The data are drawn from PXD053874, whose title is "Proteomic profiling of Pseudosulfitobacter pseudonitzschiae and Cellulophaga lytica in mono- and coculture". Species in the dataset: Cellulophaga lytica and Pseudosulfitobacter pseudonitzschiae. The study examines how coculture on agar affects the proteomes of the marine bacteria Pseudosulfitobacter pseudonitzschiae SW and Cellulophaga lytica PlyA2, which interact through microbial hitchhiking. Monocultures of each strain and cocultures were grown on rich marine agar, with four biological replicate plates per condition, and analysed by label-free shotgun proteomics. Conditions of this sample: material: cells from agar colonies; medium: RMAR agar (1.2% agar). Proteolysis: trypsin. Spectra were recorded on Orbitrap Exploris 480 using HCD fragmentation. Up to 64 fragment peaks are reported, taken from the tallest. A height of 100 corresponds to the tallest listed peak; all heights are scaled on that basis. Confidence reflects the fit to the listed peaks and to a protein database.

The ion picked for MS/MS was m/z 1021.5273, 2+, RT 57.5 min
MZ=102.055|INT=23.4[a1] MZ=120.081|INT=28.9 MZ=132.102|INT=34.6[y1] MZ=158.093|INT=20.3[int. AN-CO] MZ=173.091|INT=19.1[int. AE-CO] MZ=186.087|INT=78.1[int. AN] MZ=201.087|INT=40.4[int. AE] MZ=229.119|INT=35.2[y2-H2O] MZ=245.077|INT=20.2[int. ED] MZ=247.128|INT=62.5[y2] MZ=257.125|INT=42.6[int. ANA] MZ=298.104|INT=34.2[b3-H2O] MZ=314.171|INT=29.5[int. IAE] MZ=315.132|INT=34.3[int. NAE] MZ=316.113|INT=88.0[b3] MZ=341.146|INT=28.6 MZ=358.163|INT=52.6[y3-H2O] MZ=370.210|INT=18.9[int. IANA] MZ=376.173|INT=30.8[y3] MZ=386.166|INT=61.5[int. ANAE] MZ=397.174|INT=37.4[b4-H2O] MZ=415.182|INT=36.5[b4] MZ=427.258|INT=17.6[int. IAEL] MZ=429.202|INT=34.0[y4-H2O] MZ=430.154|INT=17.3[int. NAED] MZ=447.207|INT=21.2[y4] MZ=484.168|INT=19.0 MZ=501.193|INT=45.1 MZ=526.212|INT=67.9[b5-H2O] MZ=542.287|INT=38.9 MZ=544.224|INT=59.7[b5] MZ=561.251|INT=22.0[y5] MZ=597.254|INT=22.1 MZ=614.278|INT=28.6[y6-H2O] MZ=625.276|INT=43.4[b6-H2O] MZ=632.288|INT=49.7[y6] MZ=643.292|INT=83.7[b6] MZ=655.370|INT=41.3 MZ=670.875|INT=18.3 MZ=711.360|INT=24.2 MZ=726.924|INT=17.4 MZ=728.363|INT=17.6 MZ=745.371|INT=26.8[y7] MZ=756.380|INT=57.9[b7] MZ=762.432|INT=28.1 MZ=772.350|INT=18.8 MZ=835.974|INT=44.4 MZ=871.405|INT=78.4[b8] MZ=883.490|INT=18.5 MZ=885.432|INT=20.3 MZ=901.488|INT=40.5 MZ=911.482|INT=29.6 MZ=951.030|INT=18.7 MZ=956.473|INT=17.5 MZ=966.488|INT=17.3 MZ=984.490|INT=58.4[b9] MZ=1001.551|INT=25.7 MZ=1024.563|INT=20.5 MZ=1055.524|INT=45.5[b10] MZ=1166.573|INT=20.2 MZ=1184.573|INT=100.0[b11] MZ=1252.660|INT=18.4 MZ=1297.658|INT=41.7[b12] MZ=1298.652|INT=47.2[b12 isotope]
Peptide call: EGEVEVLDIAELIANAEDL
Est. probability: 90%
PTMs: none | Monoisotopic mass: 2041.0103 Da | Precursor error: +14.6 ppm | Share of listed intensity explained: 73% | Bond coverage: 16 of 18 | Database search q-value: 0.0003 | Species: Cellulophaga lytica